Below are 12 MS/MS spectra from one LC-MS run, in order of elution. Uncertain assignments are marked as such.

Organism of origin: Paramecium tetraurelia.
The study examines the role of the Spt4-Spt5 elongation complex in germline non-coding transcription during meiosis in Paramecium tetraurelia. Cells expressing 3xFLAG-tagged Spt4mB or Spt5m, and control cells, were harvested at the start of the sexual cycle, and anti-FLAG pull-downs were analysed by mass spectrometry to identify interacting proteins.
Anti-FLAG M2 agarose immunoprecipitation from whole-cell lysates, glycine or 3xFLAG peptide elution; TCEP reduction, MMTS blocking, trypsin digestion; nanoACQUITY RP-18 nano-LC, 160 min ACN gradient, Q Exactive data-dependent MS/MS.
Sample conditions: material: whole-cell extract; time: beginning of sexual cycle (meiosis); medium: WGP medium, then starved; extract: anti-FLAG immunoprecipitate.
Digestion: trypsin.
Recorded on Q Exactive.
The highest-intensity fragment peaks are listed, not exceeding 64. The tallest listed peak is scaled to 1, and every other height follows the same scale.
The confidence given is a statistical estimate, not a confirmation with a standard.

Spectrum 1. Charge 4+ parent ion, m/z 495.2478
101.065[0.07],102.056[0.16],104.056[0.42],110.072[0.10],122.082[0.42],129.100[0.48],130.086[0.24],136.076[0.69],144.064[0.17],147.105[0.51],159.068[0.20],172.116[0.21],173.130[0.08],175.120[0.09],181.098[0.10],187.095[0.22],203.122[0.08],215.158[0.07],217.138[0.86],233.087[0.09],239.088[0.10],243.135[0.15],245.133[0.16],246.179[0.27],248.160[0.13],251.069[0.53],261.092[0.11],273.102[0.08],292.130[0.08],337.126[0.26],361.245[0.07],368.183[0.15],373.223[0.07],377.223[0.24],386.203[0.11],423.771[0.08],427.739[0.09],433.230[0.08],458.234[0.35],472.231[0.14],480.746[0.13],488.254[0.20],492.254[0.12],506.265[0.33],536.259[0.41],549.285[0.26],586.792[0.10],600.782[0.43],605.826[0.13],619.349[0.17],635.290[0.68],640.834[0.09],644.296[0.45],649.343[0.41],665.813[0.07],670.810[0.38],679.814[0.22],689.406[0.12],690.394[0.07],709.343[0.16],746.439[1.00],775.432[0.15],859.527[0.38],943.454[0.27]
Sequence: YQFRNPHQESALEMVK as its M+1 isotope
Confidence: 0.99
Close rivals: none
Monoisotopic mass: 1975.9574 Da
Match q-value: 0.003
Residues the ladder does not order: Y1-Q2, F3-N5, P6-H7, V15-K16
Peak annotations: 136.076 = imm Y, 635.290 = b_10-H2O^2, 644.296 = b_10^2, 600.782 = b_9^2, 536.259 = b_8^2, 670.810 = b_11-H2O^2, 506.265 = y_4, 246.179 = y_2, 943.454 = b_7, 130.086 = y_1-NH3, 377.223 = y_3, 679.814 = b_11^2, 488.254 = y_4-H2O, 619.349 = y_5, 102.056 = imm E, 709.343 = b_5, 472.231 = b_7^2, 110.072 = imm H, 292.130 = b_2

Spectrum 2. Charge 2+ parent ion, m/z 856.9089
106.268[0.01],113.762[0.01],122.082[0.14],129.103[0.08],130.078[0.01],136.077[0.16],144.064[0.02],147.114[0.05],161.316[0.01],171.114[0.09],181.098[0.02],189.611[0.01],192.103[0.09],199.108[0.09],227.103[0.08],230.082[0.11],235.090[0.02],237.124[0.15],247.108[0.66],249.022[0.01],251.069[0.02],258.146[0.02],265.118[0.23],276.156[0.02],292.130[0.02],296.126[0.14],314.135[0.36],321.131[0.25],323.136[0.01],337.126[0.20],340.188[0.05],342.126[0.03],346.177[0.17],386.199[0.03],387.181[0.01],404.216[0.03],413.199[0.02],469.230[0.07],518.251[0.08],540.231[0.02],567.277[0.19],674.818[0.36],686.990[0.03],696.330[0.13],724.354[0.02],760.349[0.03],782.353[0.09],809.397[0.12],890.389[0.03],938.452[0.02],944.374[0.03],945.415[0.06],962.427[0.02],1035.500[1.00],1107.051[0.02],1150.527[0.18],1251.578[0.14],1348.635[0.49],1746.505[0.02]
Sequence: YTVPTDPELEYQEK as its M+1 isotope
Confidence: 0.99
Close rivals: none
Monoisotopic mass: 1710.7988 Da
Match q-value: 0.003
Residues the ladder does not order: Y1-T2
Peak annotations: 1035.500 = y_8, 247.108 = b_2-H2O, 1348.635 = y_11, 314.135 = internal-PTD, 674.818 = y_11^2, 265.118 = b_2, 567.277 = y_4, 1150.527 = y_9, 346.177 = b_3-H2O, 136.077 = imm Y, 237.124 = a_2, 1251.578 = y_10, 296.126 = internal-PTD-H2O, 696.330 = y_5, 809.397 = y_6, 171.114 = internal-PT-CO, 199.108 = internal-PT, 518.251 = y_8^2, 129.103 = y_1-H2O, 227.103 = internal-PE, 469.230 = internal-PELE, 340.188 = internal-PEL, 147.114 = y_1, 760.349 = internal-PELEYQ, 404.216 = y_3, 386.199 = y_3-H2O, 292.130 = internal-YQ, 540.231 = internal-PTDPE, 938.452 = y_7, 724.354 = y_12^2, 276.156 = y_2, 258.146 = y_2-H2O, 181.098 = internal-PT-H2O, 387.181 = y_3-NH3

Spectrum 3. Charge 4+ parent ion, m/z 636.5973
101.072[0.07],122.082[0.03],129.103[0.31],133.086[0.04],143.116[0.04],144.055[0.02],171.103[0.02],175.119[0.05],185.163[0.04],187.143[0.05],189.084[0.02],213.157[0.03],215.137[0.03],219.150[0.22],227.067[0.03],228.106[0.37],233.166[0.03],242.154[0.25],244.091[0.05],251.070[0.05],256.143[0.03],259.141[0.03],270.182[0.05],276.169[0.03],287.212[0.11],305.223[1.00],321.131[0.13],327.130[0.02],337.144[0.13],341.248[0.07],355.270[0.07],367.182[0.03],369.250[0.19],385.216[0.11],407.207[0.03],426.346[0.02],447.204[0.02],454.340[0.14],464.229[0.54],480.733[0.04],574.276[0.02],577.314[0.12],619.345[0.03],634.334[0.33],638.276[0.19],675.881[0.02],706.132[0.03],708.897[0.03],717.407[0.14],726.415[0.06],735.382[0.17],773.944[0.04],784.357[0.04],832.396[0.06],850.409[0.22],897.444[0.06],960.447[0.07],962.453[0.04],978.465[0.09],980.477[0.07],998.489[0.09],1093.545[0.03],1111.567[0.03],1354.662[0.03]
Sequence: IKIVPDKNNNTLTIQDTGIGMTR as its M+1 isotope
Confidence: 0.99
Close rivals: none
Monoisotopic mass: 2541.3585 Da
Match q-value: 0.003
Residues the ladder does not order: I1-I3, P5-T11, L12-T13
Peak annotations: 464.229 = y_4, 634.334 = y_6, 850.409 = y_8, 735.382 = y_7, 454.340 = b_4, 717.407 = b_13-H2O^2, 577.314 = y_5, 978.465 = y_9, 101.072 = imm Q, 355.270 = b_3, 726.415 = b_13^2, 832.396 = y_8-H2O, 175.119 = y_1, 480.733 = y_9-H2O^2, 619.345 = b_11^2, 276.169 = y_2, 407.207 = y_3, 259.141 = y_2-NH3, 447.204 = y_4-NH3, 426.346 = a_4

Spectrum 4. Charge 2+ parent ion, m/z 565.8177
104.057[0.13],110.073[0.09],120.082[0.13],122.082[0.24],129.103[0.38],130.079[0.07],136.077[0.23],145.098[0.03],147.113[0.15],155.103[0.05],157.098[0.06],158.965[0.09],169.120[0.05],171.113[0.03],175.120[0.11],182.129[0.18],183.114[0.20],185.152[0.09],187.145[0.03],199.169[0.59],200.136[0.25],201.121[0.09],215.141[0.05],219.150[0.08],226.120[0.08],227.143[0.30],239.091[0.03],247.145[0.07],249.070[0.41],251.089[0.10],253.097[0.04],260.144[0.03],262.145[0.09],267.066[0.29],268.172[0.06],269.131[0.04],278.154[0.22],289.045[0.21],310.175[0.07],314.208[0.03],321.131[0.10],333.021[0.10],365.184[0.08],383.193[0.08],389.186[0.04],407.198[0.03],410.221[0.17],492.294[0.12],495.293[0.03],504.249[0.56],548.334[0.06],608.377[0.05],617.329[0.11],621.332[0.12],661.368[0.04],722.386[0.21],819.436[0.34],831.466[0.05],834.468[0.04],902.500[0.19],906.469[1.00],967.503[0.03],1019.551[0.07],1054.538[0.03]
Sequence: QVATLLPEMK as its M+1 isotope
Confidence: 0.99
Close rivals: none
Monoisotopic mass: 1128.6213 Da
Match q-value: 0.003
Residues the ladder does not order: Q1-V2, T4-L5
Peak annotations: 504.249 = y_4, 129.103 = y_1-H2O, 200.136 = a_2, 278.154 = y_2, 902.500 = y_8, 147.113 = y_1, 617.329 = y_5, 383.193 = b_4-NH3, 831.466 = y_7, 608.377 = b_6-H2O, 834.468 = b_8-H2O, 389.186 = y_3-H2O, 495.293 = b_5-H2O, 407.198 = y_3, 260.144 = y_2-H2O

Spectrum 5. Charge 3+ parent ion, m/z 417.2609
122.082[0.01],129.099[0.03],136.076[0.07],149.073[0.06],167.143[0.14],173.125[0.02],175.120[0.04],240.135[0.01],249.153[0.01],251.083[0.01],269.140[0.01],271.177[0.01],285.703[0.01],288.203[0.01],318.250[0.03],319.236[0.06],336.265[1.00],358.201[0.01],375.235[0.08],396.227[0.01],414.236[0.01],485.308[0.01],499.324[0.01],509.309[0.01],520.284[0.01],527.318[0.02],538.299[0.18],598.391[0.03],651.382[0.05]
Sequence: VKIGSILYSLR as its M+1 isotope
Confidence: 0.99
Close rivals: none
Monoisotopic mass: 1247.7602 Da
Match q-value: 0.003
Residues the ladder does not order: V1-S5
Peak annotations: 538.299 = y_4, 375.235 = y_3, 136.076 = imm Y, 651.382 = y_5, 175.120 = y_1, 598.391 = b_6, 520.284 = y_4-H2O, 485.308 = b_5, 288.203 = y_2, 271.177 = y_2-NH3

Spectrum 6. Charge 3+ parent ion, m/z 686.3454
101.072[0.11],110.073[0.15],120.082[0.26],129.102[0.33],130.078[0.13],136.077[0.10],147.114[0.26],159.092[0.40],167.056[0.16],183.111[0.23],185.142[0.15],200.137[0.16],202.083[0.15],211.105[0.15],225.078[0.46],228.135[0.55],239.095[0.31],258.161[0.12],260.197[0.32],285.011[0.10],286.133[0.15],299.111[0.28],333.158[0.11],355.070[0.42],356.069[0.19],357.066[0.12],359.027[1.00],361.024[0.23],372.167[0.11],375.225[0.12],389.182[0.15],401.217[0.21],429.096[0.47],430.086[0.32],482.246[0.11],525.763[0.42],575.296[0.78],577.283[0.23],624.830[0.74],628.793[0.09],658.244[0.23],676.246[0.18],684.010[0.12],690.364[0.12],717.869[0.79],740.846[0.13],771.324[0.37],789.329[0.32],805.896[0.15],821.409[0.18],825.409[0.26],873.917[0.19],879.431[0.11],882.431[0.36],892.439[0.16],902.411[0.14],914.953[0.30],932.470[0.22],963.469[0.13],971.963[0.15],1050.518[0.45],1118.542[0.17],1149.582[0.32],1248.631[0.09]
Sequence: INAFLQNHWNQISDDLK as its M+1 isotope
Confidence: 0.99
Close rivals: none
Monoisotopic mass: 2055.0174 Da
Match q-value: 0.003
Residues the ladder does not order: L5-H8, N10-Q11, S13-D14
Peak annotations: 228.135 = b_2, 159.092 = imm W, 129.102 = y_1-H2O, 260.197 = y_2, 914.953 = y_15^2, 120.082 = imm F, 147.114 = y_1, 577.283 = y_5, 932.470 = y_8, 1118.542 = y_9, 200.137 = a_2, 110.073 = imm H, 971.963 = y_16^2, 211.105 = b_2-NH3, 805.896 = y_13^2, 740.846 = y_12-NH3^2, 963.469 = y_16-NH3^2, 375.225 = y_3, 690.364 = y_6, 879.431 = y_14^2, 333.158 = internal-NAF, 101.072 = imm Q

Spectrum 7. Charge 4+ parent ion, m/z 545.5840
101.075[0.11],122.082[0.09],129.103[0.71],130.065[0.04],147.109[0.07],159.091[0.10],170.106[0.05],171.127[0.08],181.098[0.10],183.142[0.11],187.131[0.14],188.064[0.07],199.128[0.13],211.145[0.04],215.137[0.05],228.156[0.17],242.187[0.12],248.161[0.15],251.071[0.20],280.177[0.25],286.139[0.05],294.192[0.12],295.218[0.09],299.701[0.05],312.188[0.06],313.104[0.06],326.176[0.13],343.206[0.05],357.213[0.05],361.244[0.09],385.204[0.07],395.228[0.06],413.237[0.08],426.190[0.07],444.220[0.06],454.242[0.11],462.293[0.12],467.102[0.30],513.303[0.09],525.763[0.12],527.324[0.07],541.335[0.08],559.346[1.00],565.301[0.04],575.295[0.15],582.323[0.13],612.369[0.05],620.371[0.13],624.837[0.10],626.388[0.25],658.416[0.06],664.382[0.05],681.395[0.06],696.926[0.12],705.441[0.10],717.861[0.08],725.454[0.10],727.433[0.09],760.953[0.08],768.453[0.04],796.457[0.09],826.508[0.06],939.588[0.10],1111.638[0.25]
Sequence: IKLGDVVTIKPLDQVPTLTK as its M+1 isotope
Confidence: 0.99
Close rivals: none
Monoisotopic mass: 2177.3035 Da
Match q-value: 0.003
Residues the ladder does not order: I1-K2, L3-D5, P11-D13, T19-K20
Peak annotations: 559.346 = y_5, 129.103 = y_1-H2O, 626.388 = b_6, 280.177 = y_5^2, 1111.638 = y_10, 248.161 = y_2, 620.371 = y_11^2, 462.293 = y_4, 696.926 = b_13^2, 242.187 = b_2, 725.454 = b_7, 939.588 = b_9, 361.244 = y_3, 727.433 = y_13^2, 413.237 = internal-PTLT, 760.953 = b_14^2, 541.335 = y_5-H2O, 527.324 = b_5, 826.508 = b_8, 658.416 = y_6, 286.139 = internal-LGD, 768.453 = y_7-H2O

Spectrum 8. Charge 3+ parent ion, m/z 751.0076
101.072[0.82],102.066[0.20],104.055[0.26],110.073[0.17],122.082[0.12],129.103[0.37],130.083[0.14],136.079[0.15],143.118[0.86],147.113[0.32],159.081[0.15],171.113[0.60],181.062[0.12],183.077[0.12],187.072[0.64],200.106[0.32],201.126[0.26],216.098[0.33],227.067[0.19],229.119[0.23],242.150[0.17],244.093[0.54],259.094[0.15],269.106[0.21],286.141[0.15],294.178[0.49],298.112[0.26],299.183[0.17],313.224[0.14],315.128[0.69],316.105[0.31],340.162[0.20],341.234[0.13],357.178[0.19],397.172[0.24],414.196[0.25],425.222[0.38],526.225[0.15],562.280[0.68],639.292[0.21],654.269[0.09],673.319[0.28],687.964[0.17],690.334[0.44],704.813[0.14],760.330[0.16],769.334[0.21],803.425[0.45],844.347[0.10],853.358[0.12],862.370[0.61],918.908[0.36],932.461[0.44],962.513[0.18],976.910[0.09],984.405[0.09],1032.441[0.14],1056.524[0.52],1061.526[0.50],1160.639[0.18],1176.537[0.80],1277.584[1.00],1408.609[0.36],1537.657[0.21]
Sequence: VAQDLGEEMTDEEIQHMFK as its M+1 isotope
Confidence: 0.99
Close rivals: none
Monoisotopic mass: 2248.9980 Da
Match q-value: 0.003
Residues the ladder does not order: V1-A2, Q3-D4, G6-E7
Peak annotations: 1277.584 = y_10, 143.118 = a_2, 1176.537 = y_9, 315.128 = internal-AQD, 562.280 = y_4, 187.072 = internal-GE, 862.370 = y_14^2, 171.113 = b_2, 244.093 = internal-QD, 1061.526 = y_8, 294.178 = y_2, 803.425 = y_6, 690.334 = y_5, 932.461 = y_7, 425.222 = y_3, 129.103 = y_1-H2O, 1408.609 = y_11, 918.908 = y_15^2, 216.098 = internal-QD-CO, 147.113 = y_1, 673.319 = y_5-NH3, 104.055 = imm M, 414.196 = b_4, 397.172 = b_4-NH3, 229.119 = internal-DL, 639.292 = y_10^2, 769.334 = y_12^2, 1537.657 = y_12, 269.106 = internal-HM, 357.178 = internal-QDL, 242.150 = internal-IQ, 110.073 = imm H, 760.330 = y_12-H2O^2, 259.094 = internal-EE, 286.141 = internal-DLG, 704.813 = y_11^2, 853.358 = y_14-H2O^2

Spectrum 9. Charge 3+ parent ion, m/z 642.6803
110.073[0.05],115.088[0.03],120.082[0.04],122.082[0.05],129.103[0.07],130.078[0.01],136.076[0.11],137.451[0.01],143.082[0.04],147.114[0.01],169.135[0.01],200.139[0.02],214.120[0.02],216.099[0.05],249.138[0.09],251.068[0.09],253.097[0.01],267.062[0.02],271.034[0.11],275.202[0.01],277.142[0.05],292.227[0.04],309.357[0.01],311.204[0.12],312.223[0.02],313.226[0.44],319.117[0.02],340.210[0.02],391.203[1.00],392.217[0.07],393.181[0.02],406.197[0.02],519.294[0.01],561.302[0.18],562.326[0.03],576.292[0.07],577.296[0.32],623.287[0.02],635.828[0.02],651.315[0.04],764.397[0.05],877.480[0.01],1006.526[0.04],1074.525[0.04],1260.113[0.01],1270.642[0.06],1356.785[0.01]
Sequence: AAALTNIPVDMLNYYKK as its M+1 isotope
Confidence: 0.65
Close rivals: none
Peak annotations: 136.076 = imm Y, 129.103 = y_1-H2O, 1270.642 = y_10, 143.082 = b_2, 1074.525 = y_8, 115.088 = a_2, 214.120 = b_3, 635.828 = y_10^2, 147.114 = y_1

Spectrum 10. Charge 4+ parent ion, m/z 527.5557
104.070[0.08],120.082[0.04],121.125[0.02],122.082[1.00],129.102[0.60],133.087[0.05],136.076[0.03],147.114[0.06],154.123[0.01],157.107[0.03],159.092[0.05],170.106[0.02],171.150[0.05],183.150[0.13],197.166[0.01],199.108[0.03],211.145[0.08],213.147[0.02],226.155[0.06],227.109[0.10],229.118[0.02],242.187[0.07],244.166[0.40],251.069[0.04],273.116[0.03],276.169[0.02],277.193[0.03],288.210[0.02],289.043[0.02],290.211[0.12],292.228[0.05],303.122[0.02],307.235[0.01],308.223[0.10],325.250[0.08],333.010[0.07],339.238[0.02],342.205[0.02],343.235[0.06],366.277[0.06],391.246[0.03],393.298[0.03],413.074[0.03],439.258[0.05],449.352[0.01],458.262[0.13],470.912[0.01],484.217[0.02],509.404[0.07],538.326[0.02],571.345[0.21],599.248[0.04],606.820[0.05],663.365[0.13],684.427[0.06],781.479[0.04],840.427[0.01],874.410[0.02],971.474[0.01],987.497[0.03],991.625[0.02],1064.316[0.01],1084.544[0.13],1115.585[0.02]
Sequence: IKPEWADFKPIPIIDVPK as its M+1 isotope
Confidence: 0.99
Close rivals: none
Monoisotopic mass: 2105.1925 Da
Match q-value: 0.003
Residues the ladder does not order: I1-K2, E4-D7
Peak annotations: 129.102 = y_1-H2O, 244.166 = y_2, 571.345 = y_5, 663.365 = b_11^2, 458.262 = y_4, 242.187 = b_2, 226.155 = y_2-H2O, 147.114 = y_1, 343.235 = y_3, 684.427 = y_6, 606.820 = b_10^2, 159.092 = imm W, 439.258 = internal-PIID, 120.082 = imm F, 781.479 = y_7, 599.248 = internal-PEWAD, 987.497 = b_8, 391.246 = y_7^2, 991.625 = y_9, 538.326 = internal-PIIDV, 484.217 = internal-PEWA, 1115.585 = b_9, 342.205 = internal-IID, 339.238 = b_3, 840.427 = b_7

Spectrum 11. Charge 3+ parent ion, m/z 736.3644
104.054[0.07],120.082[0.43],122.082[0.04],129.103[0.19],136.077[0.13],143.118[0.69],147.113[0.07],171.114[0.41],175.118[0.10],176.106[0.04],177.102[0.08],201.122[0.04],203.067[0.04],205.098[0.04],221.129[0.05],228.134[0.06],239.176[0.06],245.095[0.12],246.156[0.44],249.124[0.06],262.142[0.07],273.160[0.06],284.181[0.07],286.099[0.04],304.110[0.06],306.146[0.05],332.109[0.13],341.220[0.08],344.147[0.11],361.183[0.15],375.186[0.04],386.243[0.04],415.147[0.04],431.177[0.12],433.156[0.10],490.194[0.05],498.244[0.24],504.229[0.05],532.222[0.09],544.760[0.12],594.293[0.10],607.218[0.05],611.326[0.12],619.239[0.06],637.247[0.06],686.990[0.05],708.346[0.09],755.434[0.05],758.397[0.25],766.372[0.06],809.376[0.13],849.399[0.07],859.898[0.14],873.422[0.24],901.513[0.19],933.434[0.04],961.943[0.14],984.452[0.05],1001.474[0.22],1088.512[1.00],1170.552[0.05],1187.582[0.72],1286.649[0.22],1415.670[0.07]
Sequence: GILGFTSDEVVSQDFLHDAR as its M+1 isotope
Confidence: 0.99
Close rivals: none
Monoisotopic mass: 2205.0702 Da
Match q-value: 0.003
Residues the ladder does not order: G1-I2, S7-D8
Peak annotations: 1088.512 = y_9, 1187.582 = y_10, 143.118 = a_2, 246.156 = y_2, 120.082 = imm F, 171.114 = b_2, 758.397 = y_6, 498.244 = y_4, 873.422 = y_7, 1001.474 = y_8, 1286.649 = y_11, 361.183 = y_3, 859.898 = y_15^2, 961.943 = y_17^2, 809.376 = y_14^2, 332.109 = internal-SDE, 544.760 = y_9^2, 611.326 = y_5, 431.177 = internal-SDEV, 344.147 = internal-DEV, 594.293 = y_10^2, 175.118 = y_1, 433.156 = internal-TSDE, 708.346 = y_12^2, 341.220 = b_4, 177.102 = internal-GF-CO, 1415.670 = y_12, 249.124 = internal-FT, 306.146 = internal-GFT, 984.452 = y_8-NH3, 1170.552 = y_10-NH3, 221.129 = internal-FT-CO, 205.098 = internal-GF, 933.434 = y_16^2, 203.067 = internal-SD

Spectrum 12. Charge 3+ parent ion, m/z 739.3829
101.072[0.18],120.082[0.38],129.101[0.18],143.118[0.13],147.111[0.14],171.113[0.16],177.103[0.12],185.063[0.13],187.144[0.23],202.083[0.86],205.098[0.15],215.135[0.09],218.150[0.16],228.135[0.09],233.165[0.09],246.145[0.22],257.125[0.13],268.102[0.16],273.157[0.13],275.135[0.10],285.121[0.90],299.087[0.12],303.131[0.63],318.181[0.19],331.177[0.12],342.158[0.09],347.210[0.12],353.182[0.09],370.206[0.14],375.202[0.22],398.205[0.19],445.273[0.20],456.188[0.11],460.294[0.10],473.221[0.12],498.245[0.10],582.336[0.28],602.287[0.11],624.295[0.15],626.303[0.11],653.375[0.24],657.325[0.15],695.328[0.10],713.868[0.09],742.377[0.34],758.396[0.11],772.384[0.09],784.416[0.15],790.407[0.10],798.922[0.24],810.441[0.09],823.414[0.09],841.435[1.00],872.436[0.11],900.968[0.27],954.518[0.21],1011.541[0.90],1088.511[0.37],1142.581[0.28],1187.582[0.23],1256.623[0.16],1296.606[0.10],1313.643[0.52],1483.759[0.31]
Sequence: SNTIGFIGLGNMGIGMAHNLAK
Confidence: 0.99
Close rivals: none
Monoisotopic mass: 2215.1242 Da
Mass error: +1.2 ppm
Peptide ends: one end was not made by the enzyme
Residues the ladder does not order: S1-N2, G5-F6, N19-L20
Peak annotations: 841.435 = y_8, 1011.541 = y_10, 285.121 = b_3-H2O, 202.083 = b_2, 303.131 = b_3, 1313.643 = y_13, 120.082 = imm F, 742.377 = y_15^2, 1483.759 = y_15, 582.336 = y_5, 1142.581 = y_11, 900.968 = y_18^2, 798.922 = y_16^2, 653.375 = y_6, 1187.582 = b_12-H2O, 375.202 = internal-GFIG, 954.518 = y_9, 445.273 = y_4, 318.181 = internal-IGF, 398.205 = b_4-H2O, 129.101 = y_1-H2O, 1256.623 = y_12, 218.150 = y_2, 171.113 = internal-IG, 657.325 = y_13^2, 784.416 = y_7, 205.098 = internal-GF, 147.111 = y_1, 143.118 = internal-IG-CO, 177.103 = internal-GF-CO, 602.287 = b_6-H2O, 1296.606 = y_13-NH3, 790.407 = b_8, 275.135 = a_3, 228.135 = internal-NL, 713.868 = y_14^2